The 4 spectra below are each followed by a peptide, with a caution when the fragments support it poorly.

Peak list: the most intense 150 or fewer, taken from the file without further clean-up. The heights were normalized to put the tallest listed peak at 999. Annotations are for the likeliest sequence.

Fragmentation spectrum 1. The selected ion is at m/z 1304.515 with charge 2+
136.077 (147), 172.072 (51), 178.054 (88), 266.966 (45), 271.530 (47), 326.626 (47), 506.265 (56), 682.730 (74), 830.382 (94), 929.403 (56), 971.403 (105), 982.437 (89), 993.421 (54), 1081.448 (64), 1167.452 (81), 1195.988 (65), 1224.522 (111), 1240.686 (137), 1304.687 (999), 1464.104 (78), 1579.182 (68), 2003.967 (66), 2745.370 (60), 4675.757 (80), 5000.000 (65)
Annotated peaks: 830.382 b7, 136.077 Y immonium
Top hit: DEELLTESEENDSEEGSEEM[Oxidation]YK [60%]
Neutral mass: 2607.015 Da

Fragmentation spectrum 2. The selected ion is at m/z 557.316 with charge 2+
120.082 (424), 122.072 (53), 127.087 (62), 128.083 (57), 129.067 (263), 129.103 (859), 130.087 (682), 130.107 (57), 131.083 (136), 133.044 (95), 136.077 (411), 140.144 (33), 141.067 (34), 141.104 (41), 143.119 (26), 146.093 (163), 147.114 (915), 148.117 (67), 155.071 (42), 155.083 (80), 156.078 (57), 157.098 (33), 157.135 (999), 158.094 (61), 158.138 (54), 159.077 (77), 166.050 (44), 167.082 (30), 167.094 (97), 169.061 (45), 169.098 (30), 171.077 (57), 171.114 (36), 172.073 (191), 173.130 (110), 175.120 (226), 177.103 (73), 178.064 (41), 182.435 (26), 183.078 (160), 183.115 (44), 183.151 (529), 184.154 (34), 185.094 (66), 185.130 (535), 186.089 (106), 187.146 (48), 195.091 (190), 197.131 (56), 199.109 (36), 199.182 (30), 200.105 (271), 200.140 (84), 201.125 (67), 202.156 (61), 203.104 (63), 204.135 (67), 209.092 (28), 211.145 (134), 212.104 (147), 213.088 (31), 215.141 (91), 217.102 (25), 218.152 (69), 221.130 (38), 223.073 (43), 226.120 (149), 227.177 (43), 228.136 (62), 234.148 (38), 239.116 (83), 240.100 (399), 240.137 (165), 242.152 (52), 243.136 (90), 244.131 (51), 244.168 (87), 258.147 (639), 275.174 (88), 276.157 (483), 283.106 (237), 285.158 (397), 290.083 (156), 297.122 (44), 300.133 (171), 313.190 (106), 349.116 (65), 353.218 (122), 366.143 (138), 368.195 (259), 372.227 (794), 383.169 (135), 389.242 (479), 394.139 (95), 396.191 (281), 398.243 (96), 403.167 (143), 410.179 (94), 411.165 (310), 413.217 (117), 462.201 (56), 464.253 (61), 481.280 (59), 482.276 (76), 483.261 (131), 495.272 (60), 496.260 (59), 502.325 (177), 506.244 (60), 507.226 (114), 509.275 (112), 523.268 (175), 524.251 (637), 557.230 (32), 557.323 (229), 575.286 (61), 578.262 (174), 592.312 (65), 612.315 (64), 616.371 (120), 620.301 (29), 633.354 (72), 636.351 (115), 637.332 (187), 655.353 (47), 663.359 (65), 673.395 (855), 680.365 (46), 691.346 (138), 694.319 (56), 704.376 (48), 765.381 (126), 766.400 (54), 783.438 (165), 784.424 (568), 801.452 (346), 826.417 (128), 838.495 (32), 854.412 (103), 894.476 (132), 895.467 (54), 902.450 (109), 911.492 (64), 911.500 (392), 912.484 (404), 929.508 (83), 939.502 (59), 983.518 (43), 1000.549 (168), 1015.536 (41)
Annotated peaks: 147.114 y1, 276.157 y2, 389.242 y3, 502.325 y4, 616.371 y5, 673.395 y6, 801.452 y7, 929.508 y8, 1000.549 y9, 185.130 b2, 313.190 b3, 612.315 b6, 129.103 y1-H2O, 130.087 y1-NH3, 258.147 y2-H2O, 783.438 y7-H2O, 784.424 y7-NH3, 911.500 y8-H2O, 912.484 y8-NH3, 983.518 y9-NH3, 157.135 a2, 557.323 precursor 2+, 285.158 int. GNL, 300.133 int. QGN, 398.243 int. GNLL, 413.217 int. QGNL, 130.107 y1-H2O isotope, 148.117 y1 isotope, 158.138 a2 isotope
Top hit: LAQQGNLLEK [99%]
Modifications: none
Bonds covered: 9 of 9
Neutral mass: 1112.617 Da
Order not fixed by the main ion series: none

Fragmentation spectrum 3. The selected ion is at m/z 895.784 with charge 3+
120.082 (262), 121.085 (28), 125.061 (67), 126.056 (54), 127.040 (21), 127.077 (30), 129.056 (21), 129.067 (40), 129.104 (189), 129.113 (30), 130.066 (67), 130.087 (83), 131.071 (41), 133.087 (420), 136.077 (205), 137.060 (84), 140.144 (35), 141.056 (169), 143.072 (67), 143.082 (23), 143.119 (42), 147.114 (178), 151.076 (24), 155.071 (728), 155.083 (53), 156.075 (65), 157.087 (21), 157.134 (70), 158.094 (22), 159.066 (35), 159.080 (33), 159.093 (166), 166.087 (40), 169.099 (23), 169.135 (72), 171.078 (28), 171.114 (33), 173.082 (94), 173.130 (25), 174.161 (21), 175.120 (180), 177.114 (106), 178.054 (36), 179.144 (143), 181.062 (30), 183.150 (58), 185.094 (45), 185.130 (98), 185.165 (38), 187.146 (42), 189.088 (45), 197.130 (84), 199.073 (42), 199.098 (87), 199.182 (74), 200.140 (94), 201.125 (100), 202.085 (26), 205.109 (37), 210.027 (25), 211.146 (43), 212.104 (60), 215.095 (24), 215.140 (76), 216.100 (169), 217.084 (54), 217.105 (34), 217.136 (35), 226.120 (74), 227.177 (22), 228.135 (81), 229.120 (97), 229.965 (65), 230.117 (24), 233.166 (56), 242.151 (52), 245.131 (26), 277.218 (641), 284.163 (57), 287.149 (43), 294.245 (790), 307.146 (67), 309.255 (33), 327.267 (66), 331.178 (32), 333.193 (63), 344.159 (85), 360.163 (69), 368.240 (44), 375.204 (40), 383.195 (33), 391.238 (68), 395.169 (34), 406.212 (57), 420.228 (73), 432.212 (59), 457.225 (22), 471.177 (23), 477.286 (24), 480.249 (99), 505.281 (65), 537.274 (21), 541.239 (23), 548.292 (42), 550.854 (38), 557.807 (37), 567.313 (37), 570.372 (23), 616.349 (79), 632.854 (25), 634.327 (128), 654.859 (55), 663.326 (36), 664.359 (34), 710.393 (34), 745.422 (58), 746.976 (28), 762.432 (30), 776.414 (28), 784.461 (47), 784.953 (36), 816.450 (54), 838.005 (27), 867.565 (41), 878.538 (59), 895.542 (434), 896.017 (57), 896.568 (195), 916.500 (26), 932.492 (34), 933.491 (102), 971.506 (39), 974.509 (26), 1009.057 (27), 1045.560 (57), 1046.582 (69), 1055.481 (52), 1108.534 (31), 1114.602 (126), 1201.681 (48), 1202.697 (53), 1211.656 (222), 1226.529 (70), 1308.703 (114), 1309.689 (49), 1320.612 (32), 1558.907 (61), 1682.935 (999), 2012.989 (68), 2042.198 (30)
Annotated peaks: 147.114 y1, 307.146 y2, 548.292 y4, 1114.602 y9, 557.807 y9 2+, 1211.656 y10, 1308.703 y11, 654.859 y11 2+, 217.084 b2, 129.104 y1-H2O, 130.087 y1-NH3, 199.073 b2-H2O, 189.088 a2
Top hit: SELDLGEPGPPGVEPPPQLLDIQC[Carbamidomethyl]K [90%]
Modifications: carbamidomethylation on C24
Bonds covered: 7 of 24
Neutral mass: 2684.330 Da
Order not fixed by the main ion series: S1-E2, L3-E14, P17-D21, I22-Q23

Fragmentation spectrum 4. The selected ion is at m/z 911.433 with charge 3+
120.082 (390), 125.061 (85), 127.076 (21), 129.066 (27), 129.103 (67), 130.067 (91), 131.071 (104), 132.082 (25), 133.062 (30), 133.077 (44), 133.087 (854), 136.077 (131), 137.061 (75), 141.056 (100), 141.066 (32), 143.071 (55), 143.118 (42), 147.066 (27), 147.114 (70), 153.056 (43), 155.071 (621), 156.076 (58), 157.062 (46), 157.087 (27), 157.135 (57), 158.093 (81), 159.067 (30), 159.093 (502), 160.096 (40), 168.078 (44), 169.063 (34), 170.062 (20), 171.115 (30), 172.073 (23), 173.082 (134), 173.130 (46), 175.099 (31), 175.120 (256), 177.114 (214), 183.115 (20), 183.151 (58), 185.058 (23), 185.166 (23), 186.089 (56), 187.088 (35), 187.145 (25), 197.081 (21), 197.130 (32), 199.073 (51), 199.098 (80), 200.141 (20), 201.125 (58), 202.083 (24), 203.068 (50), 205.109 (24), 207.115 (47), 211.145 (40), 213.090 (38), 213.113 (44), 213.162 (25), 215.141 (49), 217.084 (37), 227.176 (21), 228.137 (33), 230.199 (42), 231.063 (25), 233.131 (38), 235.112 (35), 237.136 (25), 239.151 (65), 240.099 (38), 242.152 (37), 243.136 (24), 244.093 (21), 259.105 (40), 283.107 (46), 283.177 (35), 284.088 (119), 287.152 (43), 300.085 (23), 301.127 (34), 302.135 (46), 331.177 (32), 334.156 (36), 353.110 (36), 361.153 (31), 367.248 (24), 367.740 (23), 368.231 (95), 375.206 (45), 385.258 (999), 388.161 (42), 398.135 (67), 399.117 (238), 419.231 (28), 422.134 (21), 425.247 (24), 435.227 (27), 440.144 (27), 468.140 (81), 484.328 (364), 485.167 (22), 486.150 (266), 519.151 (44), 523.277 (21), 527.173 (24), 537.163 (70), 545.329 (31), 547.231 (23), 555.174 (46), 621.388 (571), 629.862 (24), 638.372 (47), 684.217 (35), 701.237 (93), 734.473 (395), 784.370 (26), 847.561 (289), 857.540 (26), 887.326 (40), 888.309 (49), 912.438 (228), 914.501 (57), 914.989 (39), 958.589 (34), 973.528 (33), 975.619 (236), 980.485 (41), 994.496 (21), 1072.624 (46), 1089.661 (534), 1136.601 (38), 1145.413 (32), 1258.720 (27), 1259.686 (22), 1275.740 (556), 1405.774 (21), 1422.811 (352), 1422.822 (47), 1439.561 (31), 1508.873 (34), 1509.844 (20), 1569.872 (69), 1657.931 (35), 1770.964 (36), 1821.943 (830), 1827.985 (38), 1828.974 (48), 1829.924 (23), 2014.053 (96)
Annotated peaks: 175.120 y1, 385.258 y3, 484.328 y4, 621.388 y5, 734.473 y6, 367.740 y6 2+, 847.561 y7, 975.619 y8, 1089.661 y9, 545.329 y9 2+, 1275.740 y10, 638.372 y10 2+, 1422.811 y11, 1569.872 y12, 1770.964 y14, 1827.985 y15, 914.501 y15 2+, 2014.053 y16, 186.089 b2, 367.248 y3-H2O, 368.231 y3-NH3, 958.589 y8-NH3, 1072.624 y9-NH3, 1258.720 y10-NH3, 629.862 y10-NH3 2+, 1405.774 y11-NH3, 168.078 b2-H2O, 169.063 b2-NH3, 283.107 b3-H2O, 284.088 b3-NH3, 398.135 b4-H2O, 399.117 b4-NH3, 485.167 b5-H2O, 486.150 b5-NH3, 701.237 b7-H2O, 887.326 b8-H2O, 888.309 b8-NH3, 1145.413 b11-H2O, 1439.561 b13-H2O, 158.093 a2, 172.073 int. GN, 183.151 int. PL-CO, 185.058 int. DS-H2O, 197.130 int. VP, 199.073 int. SE-H2O, 202.083 int. NS, 203.068 int. DS, 207.115 int. SF-CO, 211.145 int. PL, 217.084 int. SE, 227.176 int. LL, 231.063 int. DD, 235.112 int. SF, 237.136 int. HV, 242.152 int. QL, 259.105 int. GNS, 334.156 int. FW, 120.082 F immonium, 159.093 W immonium, 160.096 W immonium isotope, 1828.974 y15 isotope
Top hit: QGDDSSEWGNSFFWNQLLHVPLR [99%]
Modifications: none
Bonds covered: 15 of 22
Neutral mass: 2731.277 Da
Order not fixed by the main ion series: Q1-G2, D3-E7, N10-S11, P21-L22

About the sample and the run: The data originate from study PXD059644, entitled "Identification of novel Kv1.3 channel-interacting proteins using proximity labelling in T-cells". Sample source (organism): Homo sapiens. Enzyme used for proteolysis: trypsin. Data were collected on Q Exactive. Multiply charged fragments may be listed at their singly charged m/z, since the data were charge-deconvoluted.